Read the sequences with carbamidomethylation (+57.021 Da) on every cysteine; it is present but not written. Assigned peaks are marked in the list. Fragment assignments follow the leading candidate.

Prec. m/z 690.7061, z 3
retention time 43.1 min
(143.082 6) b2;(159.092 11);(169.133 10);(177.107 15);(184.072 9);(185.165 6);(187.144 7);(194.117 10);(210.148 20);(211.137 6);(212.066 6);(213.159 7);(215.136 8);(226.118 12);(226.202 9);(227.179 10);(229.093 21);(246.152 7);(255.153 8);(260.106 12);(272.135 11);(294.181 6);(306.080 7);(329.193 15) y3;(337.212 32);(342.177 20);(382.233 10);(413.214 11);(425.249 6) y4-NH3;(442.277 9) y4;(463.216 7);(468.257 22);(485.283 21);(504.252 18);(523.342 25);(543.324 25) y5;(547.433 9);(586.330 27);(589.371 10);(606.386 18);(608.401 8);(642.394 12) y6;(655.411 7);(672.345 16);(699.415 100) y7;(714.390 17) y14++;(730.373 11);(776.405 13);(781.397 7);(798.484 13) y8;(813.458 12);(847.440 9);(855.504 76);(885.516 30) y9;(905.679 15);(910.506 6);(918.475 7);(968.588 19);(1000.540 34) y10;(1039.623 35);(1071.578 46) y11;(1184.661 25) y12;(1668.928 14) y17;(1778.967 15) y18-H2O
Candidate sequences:
#1 AAMQAGIDKLADSVGVTLGPR: 0.99
Mods: none
Molecular formula: C88H152N26O29S
Mass error: +1.2 ppm
Explained intensity: 35%
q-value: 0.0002
Source protein: RuBisCO large subunit-binding protein subunit alpha, chloroplastic (LOC112277020, A0A2K1IGG6)
Protein positions: 79-99
Measured neutral mass: 2069.096 Da
Residues the ladder does not order: M3-Q4, A5-I7, D8-K9, G19-R21

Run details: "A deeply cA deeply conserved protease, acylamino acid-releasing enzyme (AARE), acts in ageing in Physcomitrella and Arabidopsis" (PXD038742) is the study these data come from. Experimental condition: organism: Physcomitrella patens. Enzyme: trypsin. For these measurements the instrument was Q Exactive.